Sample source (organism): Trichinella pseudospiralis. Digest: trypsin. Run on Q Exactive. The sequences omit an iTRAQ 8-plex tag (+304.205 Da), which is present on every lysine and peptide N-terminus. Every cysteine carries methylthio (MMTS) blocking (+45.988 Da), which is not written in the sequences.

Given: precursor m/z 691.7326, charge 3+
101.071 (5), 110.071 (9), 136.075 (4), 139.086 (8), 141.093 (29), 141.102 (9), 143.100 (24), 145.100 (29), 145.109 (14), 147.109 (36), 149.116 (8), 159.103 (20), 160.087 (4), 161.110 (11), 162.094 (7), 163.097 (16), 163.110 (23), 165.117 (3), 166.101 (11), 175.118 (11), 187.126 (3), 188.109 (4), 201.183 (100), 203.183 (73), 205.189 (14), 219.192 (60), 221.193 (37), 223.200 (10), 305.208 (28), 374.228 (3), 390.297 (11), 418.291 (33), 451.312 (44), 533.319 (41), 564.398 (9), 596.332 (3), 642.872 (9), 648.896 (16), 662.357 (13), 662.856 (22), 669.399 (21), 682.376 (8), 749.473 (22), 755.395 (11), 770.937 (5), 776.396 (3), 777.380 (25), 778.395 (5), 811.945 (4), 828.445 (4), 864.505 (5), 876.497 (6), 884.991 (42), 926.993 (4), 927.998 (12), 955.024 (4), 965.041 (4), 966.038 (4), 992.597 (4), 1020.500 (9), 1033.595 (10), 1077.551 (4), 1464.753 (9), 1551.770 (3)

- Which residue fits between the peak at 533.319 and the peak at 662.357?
  gap=129.038; residue=glutamate (E); residue mass=129.043

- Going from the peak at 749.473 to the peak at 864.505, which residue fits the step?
  A gap of 115.032 fits asparagine (N) with deamidation, residue mass 115.027.

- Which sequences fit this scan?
  LDEN(+0.98)KN(+0.98)GQLK - 0.99

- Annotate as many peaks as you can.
  y_1 at 451.312, y_2 at 564.398, y_4 at 749.473, y_5 at 864.505, y_6++ at 648.896, y_8++ at 770.937, y_9++ at 828.445, b_1 at 418.291, b_2 at 533.319, b_3 at 662.357, b_4 at 777.380, b_6++ at 662.856, b_8++ at 755.395, b_9++ at 811.945, b_5-H2O++ at 596.332, a_1 at 390.297, immonium Q at 101.071, whole tag at 305.208